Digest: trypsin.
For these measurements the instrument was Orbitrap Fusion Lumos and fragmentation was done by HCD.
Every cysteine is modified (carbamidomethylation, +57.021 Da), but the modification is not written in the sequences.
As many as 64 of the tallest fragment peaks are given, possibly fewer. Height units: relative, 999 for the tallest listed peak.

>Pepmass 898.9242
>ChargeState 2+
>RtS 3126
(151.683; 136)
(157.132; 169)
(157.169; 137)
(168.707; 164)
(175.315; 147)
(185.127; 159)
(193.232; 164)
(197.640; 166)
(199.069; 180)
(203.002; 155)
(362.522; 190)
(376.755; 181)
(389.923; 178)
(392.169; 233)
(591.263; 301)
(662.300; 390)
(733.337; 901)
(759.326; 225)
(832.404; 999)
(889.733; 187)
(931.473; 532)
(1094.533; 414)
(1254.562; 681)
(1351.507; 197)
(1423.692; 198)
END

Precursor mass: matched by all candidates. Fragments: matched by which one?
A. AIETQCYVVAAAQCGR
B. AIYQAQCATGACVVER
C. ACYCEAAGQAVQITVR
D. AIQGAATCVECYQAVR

Best fit: A

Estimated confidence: very strong
Peaks accounted for: 157.13: a2, 185.13: b2, 392.17: y3, 591.26: y5, 662.30: y6, 733.34: y7, 832.40: y8, 931.47: y9, 1094.53: y10, 1254.56: y11